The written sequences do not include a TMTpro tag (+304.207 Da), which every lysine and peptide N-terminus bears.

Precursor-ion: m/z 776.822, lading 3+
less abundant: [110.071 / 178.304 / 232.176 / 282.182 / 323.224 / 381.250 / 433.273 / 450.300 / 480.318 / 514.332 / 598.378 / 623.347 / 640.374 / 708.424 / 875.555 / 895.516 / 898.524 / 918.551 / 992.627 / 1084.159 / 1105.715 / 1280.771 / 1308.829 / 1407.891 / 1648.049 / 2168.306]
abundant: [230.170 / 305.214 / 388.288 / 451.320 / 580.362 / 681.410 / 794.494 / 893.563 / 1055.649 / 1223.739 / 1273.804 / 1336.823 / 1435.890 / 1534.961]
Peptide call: QW(kyn)KPALVVLTEK [90%]
Bond coverage: 10 of 11 | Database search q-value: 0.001 | Neutral mass: 2327.444 Da | Order not shown by the fragments: P4-A5
Assigned peaks: 282.18 (PAL internal), 305.21 (whole tag), 381.25 (PALV internal), 433.27 (b1), 451.32 (y1), 480.32 (PALVV internal), 580.36 (y2), 623.35 (b2), 681.41 (y3), 794.49 (y4), 875.56 (y5-H2O), 893.56 (y5), 992.63 (y6), 1055.65 (b3), 1105.72 (y7), 1223.74 (b5), 1273.80 (y9), 1308.83 (a6), 1336.82 (b6), 1407.89 (a7), 1435.89 (b7), 1534.96 (b8), 1648.05 (b9)

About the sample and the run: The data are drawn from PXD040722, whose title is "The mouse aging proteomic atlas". The material is from Mus musculus. Experimental condition: strain: C57BL/6J; genotype: wild type; mixed in run: ages 6, 15, 24 and 30 months. Proteolysis was carried out with trypsin. The instrument was Orbitrap Fusion Lumos.